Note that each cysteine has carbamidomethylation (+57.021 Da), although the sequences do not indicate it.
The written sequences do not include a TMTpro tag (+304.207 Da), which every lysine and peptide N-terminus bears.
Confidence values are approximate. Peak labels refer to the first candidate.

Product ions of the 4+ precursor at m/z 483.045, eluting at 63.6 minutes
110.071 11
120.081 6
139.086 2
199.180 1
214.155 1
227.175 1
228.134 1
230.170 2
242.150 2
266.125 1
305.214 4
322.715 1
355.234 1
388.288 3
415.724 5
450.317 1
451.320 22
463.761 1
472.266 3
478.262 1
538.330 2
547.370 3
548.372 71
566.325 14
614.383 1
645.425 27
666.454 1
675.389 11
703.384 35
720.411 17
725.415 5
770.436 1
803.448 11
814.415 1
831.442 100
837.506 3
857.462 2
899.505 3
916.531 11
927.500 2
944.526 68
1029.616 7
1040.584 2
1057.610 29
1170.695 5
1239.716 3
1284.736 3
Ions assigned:
y1	451.320
y2	548.372
y3	645.425
b2	566.325
b3	703.384
b4	831.442
b5	944.526
b6	1057.610
b7	1170.695
b8	1284.736
b4-NH3	814.415
b5-NH3	927.500
b5-H2O++	463.761
b6-NH3	1040.584
a2	538.330
a3	675.389
a4	803.448
a5	916.531
a6	1029.616
internal LL-CO	199.180
internal QL-CO	214.155
internal LL	227.175
internal LN	228.134
internal QL	242.150
internal HQ	266.125
internal QLL	355.234
imm H	110.071
imm F	120.081
whole tag	305.214
Best candidate: NFHQLLLNPPK
Confidence: near certain
Not ruled out: n/a
Modified residues: only the fixed ones | Calculated mass: 1928.1493 Da | Intensity explained: 88% | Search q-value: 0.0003 | Protein: Protein phosphatase 6, regulatory subunit 2 (Ppp6r2, A0A0G2JV49) | Protein positions: 314-324 | Taxon: Rattus norvegicus | Measured neutral mass: 1928.151 Da | Residues the ladder does not order: N1-F2

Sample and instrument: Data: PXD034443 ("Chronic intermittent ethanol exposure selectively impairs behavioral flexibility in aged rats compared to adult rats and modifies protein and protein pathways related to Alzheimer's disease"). Species sampled: Rattus norvegicus. Sample conditions: material: hippocampus; time: young adult (8 weeks old at start); tmt mix: ethanol gavage and water gavage rats; fraction: 21. Enzyme used for proteolysis: trypsin. Spectrometer: Q Exactive HF.